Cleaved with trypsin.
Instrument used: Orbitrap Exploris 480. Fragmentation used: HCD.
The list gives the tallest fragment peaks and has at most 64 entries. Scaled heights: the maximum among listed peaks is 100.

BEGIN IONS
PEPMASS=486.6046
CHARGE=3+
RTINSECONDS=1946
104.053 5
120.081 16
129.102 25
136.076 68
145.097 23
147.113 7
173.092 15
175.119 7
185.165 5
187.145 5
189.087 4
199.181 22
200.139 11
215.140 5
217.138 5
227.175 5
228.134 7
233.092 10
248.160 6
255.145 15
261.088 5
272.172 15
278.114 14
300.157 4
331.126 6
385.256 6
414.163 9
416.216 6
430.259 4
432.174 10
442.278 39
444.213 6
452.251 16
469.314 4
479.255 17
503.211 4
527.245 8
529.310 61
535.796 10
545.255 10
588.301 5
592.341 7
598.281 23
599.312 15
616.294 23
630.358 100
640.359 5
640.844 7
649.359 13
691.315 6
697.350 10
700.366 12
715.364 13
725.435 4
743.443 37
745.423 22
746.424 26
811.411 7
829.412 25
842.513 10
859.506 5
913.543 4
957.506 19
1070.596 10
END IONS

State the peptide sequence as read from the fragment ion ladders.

The precursor ion (m/z 486.6046, charge 3+) has a neutral mass of 1456.792 Da.

With water plus a proton (19.018) as the starting point, the y ladder from the C-terminus reads:
y1 175.119: +156.101 = R
y2 272.172: +97.053 = P
y3 385.256: +113.084 = L/I
y4 442.278: +57.022 = G
y5 529.310: +87.032 = S
y6 630.358: +101.048 = T
y7 743.443: +113.085 = L/I
y8 842.513: +99.070 = V
y9 913.543: +71.030 = A
Step from the final y ion to the whole peptide (MH+): 544.26 = an unassigned stretch

b series from the N-terminal end, starting value H+ (1.007):
b2 173.092: +172.085 = maybe A + T; order not shown
b(n) 432.174: +259.082 = maybe M + Q; order not shown
b(n) 545.255: +113.081 = L/I
b(n) 616.294: +71.039 = A
b(n) 715.364: +99.070 = V

These steps get as far as [gap 172.085][gap 259.082]LAVLTSGLPR, leaving the gaps open. L = Leu or Ile.

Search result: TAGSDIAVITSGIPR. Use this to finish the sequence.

172.085 = TA (calculated 172.085)
259.082 = GSD (calculated 259.080)
Peptide mass: 1456.789 Da (calculated).

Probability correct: 0.99
Peak labels: 630.358 is y6; 529.310 is y5; 442.278 is y4; 743.443 is y7; 145.097 is a2; 598.281 is b7-H2O; 616.294 is b7; 255.145 is y2-NH3; 173.092 is b2; 272.172 is y2; 715.364 is b8; 545.255 is b6; 432.174 is b5; 842.513 is y8; 697.350 is b8-H2O; 414.163 is b5-H2O; 527.245 is b6-H2O; 175.119 is y1; 331.126 is int. AGSD; 385.256 is y3; 588.301 is a7; 187.145 is int. IT-CO; 215.140 is int. IT; 913.543 is y9; 725.435 is y7-H2O; 300.157 is int. DIA; 189.087 is int. TS
Likely co-fragmented peptide: YNIIKETFGFTK (3+), giving 147.113 is y1; 248.160 is y2; 278.114 is b2; 452.251 is y4; 700.366 is y6; 829.412 is y7; 957.506 is y8; 1070.596 is y9